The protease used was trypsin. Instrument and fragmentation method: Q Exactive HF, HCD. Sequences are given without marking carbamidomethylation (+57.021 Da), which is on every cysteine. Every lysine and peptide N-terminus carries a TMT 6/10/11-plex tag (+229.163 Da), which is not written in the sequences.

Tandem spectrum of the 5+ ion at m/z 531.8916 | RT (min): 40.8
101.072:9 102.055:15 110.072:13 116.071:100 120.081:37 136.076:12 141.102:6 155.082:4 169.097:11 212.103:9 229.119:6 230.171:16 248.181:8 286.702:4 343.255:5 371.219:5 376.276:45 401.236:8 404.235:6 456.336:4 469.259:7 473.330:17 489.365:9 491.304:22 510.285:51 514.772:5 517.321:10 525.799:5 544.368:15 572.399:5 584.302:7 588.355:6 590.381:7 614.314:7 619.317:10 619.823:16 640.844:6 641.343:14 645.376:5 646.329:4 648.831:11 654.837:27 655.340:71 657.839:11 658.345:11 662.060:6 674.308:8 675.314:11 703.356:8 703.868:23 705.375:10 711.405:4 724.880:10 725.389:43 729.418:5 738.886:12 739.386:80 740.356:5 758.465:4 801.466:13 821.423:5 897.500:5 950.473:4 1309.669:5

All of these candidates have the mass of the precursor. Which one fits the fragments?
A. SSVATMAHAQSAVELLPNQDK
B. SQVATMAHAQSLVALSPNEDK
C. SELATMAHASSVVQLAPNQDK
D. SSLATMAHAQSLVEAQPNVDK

D, namely SSLATMAHAQSLVEAQPNVDK.

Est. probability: 0.99
Peak assignments: 376.276 [y1 +K], 491.304 [y2 +D], 590.381 [y3 +V], 801.466 [y5 +PN], 401.236 [y5++], 404.235 [b2 +SS], 517.321 [b3 +L], 588.355 [b4 +A], 514.772 [b8++], 614.314 [b10++ +AQ], 657.839 [b11++ +S], 648.831 [b11-H2O++], 705.375 [b12-H2O++], 101.072 [immonium Q], 102.055 [immonium E], 110.072 [immonium H], 230.171 [intact tag], 658.345 [b11++ isotope]